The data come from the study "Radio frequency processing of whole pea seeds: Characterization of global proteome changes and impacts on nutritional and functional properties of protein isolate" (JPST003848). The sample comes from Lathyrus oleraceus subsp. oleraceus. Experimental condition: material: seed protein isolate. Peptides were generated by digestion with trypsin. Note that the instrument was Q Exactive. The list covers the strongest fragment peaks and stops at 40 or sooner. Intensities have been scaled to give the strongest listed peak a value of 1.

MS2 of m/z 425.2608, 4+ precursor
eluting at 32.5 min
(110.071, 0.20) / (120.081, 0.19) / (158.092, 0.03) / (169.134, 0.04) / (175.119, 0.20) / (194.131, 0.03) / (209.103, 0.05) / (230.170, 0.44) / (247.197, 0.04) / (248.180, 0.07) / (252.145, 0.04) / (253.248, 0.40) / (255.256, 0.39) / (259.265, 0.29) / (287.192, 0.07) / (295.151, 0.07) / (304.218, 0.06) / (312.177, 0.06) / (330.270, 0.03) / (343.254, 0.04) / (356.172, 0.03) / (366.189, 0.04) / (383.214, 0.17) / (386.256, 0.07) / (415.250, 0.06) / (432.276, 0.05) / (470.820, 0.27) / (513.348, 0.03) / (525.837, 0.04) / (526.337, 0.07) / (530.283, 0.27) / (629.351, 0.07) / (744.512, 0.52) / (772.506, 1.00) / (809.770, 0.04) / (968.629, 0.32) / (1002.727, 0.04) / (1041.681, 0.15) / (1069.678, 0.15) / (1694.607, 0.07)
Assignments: 175.119 is y1 +R, 312.177 is y2 +H, 383.214 is y3 +A, 530.283 is y4 +F, 629.351 is y5 +V, 287.192 is b1 +[TMT6plex]-G, 415.250 is b2 +Q, 772.506 is b3 +K[TMT6plex], 968.629 is b5 +PV, 1069.678 is b6 +T, 158.092 is y1-17, 295.151 is y2-17, 366.189 is y3-17, 526.337 is b6-18^2+, 744.512 is a3, 1041.681 is a6, 209.103 is int(AH), 356.172 is int(FAH), 110.071 is immonium H, 120.081 is immonium F, 230.170 is cleaved tag
Proposed sequence: [TMT6plex]-GQK[TMT6plex]PVTVFAHR, near certain, 99%
Modifications: a TMT 6/10/11-plex tag on the N-terminus and a TMT 6/10/11-plex tag on K3
Elemental formula: C72[13C]8H130N20[15N]2O18
Intensity explained: 67%
Bonds covered: 9 of 10
Measured neutral mass: 1697.014 Da
Order not fixed by the main ion series: P4-V5